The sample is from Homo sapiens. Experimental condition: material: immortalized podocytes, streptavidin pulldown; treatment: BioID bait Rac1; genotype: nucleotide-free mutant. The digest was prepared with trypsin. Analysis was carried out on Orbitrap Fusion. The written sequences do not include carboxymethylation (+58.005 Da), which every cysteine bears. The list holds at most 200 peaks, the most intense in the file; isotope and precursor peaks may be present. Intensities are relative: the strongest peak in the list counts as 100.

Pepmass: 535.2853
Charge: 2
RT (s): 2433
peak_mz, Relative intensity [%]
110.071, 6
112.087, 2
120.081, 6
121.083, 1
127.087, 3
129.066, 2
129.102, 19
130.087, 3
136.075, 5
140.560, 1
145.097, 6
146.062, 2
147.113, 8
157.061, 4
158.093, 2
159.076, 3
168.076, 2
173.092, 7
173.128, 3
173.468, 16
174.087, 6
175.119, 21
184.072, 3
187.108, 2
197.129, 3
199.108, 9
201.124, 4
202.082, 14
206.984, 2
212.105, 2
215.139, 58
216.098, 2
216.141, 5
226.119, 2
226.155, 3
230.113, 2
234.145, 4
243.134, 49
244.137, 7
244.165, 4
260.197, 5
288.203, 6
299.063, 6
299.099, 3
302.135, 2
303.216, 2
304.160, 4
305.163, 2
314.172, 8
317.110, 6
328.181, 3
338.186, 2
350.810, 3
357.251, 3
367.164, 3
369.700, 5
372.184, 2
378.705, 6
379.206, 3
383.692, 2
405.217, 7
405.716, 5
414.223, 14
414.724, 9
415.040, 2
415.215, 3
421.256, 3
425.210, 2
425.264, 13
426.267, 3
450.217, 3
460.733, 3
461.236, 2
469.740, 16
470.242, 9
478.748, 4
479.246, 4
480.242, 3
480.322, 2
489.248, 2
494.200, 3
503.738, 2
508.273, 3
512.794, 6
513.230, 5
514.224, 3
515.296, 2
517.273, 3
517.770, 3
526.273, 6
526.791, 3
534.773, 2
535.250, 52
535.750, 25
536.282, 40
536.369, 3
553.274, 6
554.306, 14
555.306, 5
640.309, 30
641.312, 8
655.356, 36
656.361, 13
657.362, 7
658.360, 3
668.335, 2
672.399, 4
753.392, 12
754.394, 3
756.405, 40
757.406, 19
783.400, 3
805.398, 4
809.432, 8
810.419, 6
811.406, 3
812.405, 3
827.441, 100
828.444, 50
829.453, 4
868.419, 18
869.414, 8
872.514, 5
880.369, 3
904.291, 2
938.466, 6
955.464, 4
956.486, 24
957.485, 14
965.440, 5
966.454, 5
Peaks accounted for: y1 = 175.119, y2 = 288.203, y3 = 425.264, y4 = 554.306, y5 = 655.356, y5²⁺ = 328.181, y6 = 756.405, y6²⁺ = 378.705, y7 = 827.441, y7²⁺ = 414.223, y8 = 956.486, y8²⁺ = 478.748, b2 = 243.134, b3 = 314.172, b4 = 415.215, y1-NH3 = 158.093, y6-H2O²⁺ = 369.700, y7-H2O = 809.432, y7-NH3 = 810.419, y7-H2O²⁺ = 405.217, y8-H2O = 938.466, y8-H2O²⁺ = 469.740, a2 = 215.139, internal AT-CO = 145.097, internal AT = 173.092, internal EAT = 302.135, Imm-H = 110.071, Imm-R-NH3 = 112.087, a2 isotope = 216.141, b2 isotope = 244.137, y6²⁺ isotope = 379.206, y7-H2O²⁺ isotope = 405.716, y7²⁺ isotope = 414.724, y3 isotope = 426.267, y8-H2O²⁺ isotope = 470.242, y8²⁺ isotope = 479.246, y4 isotope = 555.306, y5 isotope = 656.361, y5 2nd isotope = 657.362, y5 3rd isotope = 658.360, y6 isotope = 757.406, y7 isotope = 828.444, y7 2nd isotope = 829.453, y8 isotope = 957.485
Potential peptides:
- LEATTEHIR, 0.99
Modifications: none
Theoretical neutral mass: 1068.5564 Da
Precursor error: -0.3 ppm
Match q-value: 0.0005
Protein: Talin-1 (TLN1, Q9Y490)
Protein's organism: Homo sapiens
Observed mass: 1068.556 Da
Order taken from the database: none